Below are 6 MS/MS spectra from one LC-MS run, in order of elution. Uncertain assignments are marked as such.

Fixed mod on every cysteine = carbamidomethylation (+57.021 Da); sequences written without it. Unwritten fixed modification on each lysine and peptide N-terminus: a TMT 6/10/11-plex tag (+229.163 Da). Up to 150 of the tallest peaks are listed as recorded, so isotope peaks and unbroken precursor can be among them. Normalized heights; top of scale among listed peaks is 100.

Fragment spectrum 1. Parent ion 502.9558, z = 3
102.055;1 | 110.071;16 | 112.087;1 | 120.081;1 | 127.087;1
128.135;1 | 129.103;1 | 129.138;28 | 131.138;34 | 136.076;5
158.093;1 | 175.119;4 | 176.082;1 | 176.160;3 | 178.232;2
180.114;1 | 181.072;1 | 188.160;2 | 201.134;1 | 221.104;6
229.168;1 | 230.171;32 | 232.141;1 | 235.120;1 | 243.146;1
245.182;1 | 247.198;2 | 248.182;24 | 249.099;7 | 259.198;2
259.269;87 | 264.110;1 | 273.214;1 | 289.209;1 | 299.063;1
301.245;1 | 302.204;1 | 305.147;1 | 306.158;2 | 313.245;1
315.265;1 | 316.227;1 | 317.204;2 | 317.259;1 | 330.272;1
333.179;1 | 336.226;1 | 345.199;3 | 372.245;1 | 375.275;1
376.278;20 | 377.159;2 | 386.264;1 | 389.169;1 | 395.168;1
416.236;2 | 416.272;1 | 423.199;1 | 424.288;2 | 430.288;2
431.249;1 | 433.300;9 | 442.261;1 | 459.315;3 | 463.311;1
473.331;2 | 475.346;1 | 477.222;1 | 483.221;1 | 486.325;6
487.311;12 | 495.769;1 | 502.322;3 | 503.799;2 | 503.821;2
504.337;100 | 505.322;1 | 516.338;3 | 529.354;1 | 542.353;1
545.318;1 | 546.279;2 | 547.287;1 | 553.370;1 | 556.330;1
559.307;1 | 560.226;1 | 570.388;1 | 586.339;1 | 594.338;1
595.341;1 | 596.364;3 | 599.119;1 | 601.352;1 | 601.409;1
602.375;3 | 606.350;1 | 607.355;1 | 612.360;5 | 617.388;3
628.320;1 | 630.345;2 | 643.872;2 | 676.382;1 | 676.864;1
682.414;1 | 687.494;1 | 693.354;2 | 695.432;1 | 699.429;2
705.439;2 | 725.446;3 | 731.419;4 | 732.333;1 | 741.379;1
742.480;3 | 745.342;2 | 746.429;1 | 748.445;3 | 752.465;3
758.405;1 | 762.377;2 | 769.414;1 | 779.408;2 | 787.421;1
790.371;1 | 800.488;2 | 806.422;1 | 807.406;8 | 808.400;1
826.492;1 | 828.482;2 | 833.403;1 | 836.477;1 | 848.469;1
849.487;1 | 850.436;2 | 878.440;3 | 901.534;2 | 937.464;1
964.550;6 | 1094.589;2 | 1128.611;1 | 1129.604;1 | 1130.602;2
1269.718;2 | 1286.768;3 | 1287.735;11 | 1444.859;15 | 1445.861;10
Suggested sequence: no peptide assigned
Precursor neutral mass: 1505.846 Da

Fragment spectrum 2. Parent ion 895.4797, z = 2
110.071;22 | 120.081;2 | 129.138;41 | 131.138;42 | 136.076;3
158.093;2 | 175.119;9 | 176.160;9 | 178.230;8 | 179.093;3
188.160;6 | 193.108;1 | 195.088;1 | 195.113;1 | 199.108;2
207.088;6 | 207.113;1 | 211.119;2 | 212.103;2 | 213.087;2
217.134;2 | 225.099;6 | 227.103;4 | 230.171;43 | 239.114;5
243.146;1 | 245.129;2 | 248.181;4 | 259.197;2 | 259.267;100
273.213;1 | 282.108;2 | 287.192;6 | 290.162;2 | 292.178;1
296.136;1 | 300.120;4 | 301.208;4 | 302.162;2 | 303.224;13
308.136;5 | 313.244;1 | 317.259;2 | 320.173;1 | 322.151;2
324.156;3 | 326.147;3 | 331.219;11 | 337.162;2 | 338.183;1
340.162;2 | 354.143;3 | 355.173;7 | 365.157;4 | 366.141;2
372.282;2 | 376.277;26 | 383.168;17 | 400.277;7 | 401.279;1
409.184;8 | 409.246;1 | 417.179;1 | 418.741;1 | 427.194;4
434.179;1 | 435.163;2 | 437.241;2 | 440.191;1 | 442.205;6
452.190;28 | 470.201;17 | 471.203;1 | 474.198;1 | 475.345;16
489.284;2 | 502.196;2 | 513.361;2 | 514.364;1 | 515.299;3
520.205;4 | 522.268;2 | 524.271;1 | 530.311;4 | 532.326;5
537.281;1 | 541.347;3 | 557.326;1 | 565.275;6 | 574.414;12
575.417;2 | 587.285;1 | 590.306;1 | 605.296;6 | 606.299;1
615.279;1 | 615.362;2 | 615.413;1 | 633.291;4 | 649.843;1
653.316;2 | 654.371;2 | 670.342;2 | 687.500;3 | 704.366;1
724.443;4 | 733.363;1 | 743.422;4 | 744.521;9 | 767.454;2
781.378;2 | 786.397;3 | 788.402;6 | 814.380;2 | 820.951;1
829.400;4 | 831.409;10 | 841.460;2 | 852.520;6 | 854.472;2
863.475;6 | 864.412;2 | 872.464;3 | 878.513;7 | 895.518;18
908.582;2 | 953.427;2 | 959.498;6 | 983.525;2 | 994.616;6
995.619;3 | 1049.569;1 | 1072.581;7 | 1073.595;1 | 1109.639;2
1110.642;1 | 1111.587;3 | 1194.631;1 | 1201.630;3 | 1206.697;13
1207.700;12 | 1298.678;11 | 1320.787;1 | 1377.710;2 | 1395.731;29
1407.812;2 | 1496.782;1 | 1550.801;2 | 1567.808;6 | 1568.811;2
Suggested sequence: TPPELSEQM(+15.99)PFIR
Posterior probability: 0.65
Other possibilities: another sequence or form, 0.35
Precursor neutral mass: 1788.945 Da
Peak identities:
120.081 imm(F)
129.138 tag reporter
131.138 tag reporter
158.093 y1-NH3
175.119 y1
230.171 tag ion
303.224 a1
331.219 b1
400.277 a2
401.279 a2 iso1
515.299 y4-NH3
532.326 y4
615.362 y5-CH4SO
654.371 b4
743.422 y6-CH4SO
767.454 b5
863.475 precursor-CH4SO^2+
872.464 y7-CH4SO
959.498 y8-CH4SO
983.525 b7
1072.581 y9-CH4SO
1111.587 b8
1194.631 b9-CH4SO
1201.630 y10-CH4SO
1298.678 y11-CH4SO
1395.731 y12-CH4SO

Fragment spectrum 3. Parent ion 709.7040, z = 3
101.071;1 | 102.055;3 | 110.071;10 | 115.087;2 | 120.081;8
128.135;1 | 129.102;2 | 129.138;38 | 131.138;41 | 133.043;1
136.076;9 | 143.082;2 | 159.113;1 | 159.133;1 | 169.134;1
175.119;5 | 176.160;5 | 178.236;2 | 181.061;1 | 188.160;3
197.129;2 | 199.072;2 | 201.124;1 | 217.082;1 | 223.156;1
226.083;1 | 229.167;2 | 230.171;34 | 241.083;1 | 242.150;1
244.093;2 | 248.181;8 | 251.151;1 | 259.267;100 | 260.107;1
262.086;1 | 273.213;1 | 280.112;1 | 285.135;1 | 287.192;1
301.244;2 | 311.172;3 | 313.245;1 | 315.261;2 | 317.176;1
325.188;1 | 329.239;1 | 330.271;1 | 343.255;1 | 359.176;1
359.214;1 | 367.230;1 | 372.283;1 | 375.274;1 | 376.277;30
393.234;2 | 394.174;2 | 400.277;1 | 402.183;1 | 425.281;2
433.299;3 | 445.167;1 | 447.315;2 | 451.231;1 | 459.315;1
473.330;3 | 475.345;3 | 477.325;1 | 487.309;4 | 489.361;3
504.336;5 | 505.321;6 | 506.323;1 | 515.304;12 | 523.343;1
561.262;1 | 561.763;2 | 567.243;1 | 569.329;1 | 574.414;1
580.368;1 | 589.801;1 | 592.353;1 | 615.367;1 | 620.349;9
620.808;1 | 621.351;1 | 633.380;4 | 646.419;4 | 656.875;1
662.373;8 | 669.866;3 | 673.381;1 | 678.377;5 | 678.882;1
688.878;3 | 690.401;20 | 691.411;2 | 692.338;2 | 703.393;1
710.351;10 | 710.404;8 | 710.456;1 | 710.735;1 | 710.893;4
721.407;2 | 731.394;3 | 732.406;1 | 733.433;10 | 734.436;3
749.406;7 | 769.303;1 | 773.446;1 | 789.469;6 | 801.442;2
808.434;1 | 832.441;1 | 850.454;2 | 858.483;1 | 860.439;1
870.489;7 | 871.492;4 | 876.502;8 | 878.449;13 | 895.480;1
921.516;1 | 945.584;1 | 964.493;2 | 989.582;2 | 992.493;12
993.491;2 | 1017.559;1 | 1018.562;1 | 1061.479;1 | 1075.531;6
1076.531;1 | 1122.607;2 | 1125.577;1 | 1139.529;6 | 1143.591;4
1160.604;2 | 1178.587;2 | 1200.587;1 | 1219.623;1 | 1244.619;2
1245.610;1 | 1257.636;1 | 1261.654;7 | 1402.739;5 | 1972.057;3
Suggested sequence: GLDFSENM(+15.99)LSVGQQK
Posterior probability: 0.90
PTMs: oxidation on M8 | Formula: C86[13C]8H153N21[15N]2O30S | Monoisotopic mass: 2126.1084 Da | Bonds covered: 10 of 14 | Precursor neutral mass: 2126.090 Da
Peak identities:
101.071 imm(Q)
102.055 imm(E)
120.081 imm(F)
128.135 tag reporter
129.138 tag reporter
131.138 tag reporter
230.171 tag ion
287.192 b1
372.283 a2
376.277 y1
400.277 b2
487.309 a3
504.336 y2
515.304 b3
615.367 y3-NH3
662.373 b4
721.407 a5
731.394 b5-H2O
749.406 b5
850.454 a6
858.483 y6-NH3
860.439 b6-H2O
878.449 b6
964.493 a7
992.493 b7
993.491 b7 iso1
1075.531 b8-CH4SO
1076.531 b8-CH4SO iso1
1139.529 b8

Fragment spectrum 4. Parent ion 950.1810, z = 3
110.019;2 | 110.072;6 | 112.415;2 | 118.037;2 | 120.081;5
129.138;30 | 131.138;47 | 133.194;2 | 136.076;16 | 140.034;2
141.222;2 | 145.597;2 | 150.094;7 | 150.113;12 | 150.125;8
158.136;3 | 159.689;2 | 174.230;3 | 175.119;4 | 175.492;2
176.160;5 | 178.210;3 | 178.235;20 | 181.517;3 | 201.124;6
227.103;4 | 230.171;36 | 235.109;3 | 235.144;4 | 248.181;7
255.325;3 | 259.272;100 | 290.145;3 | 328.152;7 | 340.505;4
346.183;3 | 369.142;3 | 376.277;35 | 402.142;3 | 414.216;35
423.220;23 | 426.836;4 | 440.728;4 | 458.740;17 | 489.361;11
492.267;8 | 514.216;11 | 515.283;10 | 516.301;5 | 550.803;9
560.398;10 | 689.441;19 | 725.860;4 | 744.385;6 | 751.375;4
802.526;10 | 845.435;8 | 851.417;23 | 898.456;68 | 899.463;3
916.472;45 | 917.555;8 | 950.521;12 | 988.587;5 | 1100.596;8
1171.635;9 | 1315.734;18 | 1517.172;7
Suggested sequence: unknown
Precursor neutral mass: 2847.521 Da

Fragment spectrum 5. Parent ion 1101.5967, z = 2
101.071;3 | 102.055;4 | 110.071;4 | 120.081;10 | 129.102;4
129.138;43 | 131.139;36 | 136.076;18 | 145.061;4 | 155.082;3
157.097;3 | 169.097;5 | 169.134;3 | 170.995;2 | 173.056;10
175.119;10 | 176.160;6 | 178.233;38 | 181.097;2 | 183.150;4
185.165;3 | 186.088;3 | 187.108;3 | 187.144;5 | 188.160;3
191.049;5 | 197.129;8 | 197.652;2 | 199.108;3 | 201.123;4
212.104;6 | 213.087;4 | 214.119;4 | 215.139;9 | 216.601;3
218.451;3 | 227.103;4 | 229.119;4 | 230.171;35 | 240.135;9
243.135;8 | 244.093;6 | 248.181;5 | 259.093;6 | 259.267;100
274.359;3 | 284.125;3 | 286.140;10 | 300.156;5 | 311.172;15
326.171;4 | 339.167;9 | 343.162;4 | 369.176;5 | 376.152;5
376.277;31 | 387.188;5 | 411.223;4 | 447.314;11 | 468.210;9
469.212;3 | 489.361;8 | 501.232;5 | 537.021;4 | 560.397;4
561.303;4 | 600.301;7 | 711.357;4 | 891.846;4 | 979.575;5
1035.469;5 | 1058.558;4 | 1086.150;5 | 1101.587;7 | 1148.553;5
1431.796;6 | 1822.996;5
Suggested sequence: no peptide assigned
Precursor neutral mass: 2201.179 Da

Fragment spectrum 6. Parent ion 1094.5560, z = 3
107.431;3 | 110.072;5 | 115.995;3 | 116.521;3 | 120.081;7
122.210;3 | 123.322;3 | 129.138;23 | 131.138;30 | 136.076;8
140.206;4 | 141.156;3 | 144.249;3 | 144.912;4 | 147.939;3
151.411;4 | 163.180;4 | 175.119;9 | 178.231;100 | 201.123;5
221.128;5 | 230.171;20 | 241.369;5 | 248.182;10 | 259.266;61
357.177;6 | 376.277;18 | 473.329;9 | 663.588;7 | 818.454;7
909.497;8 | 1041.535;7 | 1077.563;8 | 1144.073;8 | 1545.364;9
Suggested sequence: no peptide assigned
Precursor neutral mass: 3280.646 Da

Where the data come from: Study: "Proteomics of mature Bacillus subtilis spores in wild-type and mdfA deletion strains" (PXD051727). Species: Bacillus subtilis PY79. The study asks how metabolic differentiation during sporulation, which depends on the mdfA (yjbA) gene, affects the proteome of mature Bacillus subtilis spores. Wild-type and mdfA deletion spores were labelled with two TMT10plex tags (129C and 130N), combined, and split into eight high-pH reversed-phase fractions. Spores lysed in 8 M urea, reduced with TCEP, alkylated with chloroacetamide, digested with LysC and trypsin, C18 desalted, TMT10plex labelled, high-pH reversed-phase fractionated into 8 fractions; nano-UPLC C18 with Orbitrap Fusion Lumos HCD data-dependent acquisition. The sample: strain: PY79; material: mature spores; extract: high pH reversed-phase peptide fraction; fraction: 3. The enzyme used for digestion was trypsin.